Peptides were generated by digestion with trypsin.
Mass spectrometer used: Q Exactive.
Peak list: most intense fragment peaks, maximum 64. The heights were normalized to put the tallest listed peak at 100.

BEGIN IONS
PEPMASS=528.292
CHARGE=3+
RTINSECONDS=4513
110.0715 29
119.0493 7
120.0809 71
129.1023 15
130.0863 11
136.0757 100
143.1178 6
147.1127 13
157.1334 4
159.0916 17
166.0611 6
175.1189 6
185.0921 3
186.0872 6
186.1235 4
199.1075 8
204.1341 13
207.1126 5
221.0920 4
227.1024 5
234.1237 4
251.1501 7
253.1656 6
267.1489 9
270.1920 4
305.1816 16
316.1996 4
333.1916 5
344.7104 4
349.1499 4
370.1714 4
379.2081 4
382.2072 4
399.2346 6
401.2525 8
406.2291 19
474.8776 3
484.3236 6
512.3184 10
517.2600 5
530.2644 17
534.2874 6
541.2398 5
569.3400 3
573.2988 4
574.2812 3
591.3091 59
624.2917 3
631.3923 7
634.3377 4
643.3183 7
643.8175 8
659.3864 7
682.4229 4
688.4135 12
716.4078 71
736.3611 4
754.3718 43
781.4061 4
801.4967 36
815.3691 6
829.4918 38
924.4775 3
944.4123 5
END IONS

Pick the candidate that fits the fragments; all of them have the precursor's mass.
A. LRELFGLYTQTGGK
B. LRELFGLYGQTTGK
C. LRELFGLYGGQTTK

LRELFGLYGQTTGK (B).

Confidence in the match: secure
Peak labels: 120.08 = imm(F) | 129.10 = y1-18 | 130.09 = y1-17 | 136.08 = imm(Y) | 147.11 = y1 | 186.09 = internal GQ | 186.12 = y2-18 | 204.13 = y2 | 221.09 = internal YG | 253.17 = b2-17 | 270.19 = b2 | 305.18 = y3 | 349.15 = internal YGQ | 382.21 = b3-17 | 399.23 = b3 | 406.23 = y4 | 484.32 = a4 | 512.32 = b4 | 517.26 = y5-17 | 534.29 = y5 | 573.30 = y6-18 | 574.28 = y6-17 | 591.31 = y6 | 631.39 = a5 | 659.39 = b5 | 688.41 = a6 | 716.41 = b6 | 736.36 = y7-18 | 754.37 = y7 | 801.50 = a7 | 829.49 = b7 | 924.48 = y9